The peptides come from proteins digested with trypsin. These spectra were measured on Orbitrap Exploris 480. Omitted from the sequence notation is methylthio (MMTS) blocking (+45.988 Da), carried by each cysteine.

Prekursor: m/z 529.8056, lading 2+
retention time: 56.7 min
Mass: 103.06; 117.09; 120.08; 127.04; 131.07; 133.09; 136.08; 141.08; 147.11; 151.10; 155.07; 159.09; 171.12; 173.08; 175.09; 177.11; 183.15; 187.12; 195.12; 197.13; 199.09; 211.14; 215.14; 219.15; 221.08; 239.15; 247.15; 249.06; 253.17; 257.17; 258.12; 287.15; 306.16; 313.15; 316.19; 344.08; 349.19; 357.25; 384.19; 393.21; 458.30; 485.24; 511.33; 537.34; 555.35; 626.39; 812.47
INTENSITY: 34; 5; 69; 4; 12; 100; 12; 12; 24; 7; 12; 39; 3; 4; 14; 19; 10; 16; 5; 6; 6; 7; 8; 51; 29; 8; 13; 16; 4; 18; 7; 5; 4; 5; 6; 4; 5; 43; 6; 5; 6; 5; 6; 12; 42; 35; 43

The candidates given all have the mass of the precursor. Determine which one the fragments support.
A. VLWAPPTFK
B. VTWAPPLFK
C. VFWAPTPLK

C. The matched b and y ions number 0 for A, 0 for B and 6 for C.

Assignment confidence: 99%
Peak identities:
120.08	Imm-F
159.09	Imm-W
183.15	int(PL-28)
211.14	int(PL)
219.15	a(2)
247.15	b(2)
258.12	int(WA)
357.25	y(3)
458.30	y(4)
537.34	y(5)-18
555.35	y(5)
626.39	y(6)
812.47	y(7)